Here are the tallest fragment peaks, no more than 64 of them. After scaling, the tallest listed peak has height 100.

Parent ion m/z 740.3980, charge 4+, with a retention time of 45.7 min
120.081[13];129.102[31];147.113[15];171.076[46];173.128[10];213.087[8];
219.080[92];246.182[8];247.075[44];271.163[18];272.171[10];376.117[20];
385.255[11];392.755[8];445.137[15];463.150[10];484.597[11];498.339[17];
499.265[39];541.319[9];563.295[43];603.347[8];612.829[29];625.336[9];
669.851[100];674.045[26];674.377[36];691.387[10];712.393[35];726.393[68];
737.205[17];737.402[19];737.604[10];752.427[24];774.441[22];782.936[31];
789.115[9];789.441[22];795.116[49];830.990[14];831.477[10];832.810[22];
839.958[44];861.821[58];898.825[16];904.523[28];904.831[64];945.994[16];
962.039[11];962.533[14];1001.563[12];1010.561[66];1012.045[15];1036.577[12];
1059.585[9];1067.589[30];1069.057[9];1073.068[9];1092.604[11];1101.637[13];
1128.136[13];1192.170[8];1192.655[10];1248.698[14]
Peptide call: DMESIQAIADRIKGLEEESKQLEVVK (probable, 90%)
PTMs: none
Formula: C126H216N34O45S
Monoisotopic mass: 2957.5380 Da
Share of listed intensity explained: 33%
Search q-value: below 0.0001
Species: Akkermansia muciniphila
Residues the ladder does not order: D1-M2, I8-E23
Matched peaks: 129.10: y1-H2O, 147.11: y1, 173.13: y3++, 219.08: a2, 246.18: y2, 247.08: b2, 376.12: b3, 445.14: b4-H2O, 463.15: b4, 752.43: y20+++, 795.12: y21+++, 832.81: y22+++, 861.82: y23+++, 904.83: y24+++, 1092.60: y19++, 1128.14: y20++, 1192.17: y21++, 1248.70: y22++

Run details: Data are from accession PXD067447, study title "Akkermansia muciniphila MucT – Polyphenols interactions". The analysed material came from Akkermansia muciniphila ATCC BAA-835. Sample conditions: strain: MucT (ATCC BAA-835); material: cells; medium: basal medium; treatment: vehicle control; time: 12 h. Digestion was done with trypsin. MS instrument: Orbitrap Exploris 480 | fragmentation: HCD.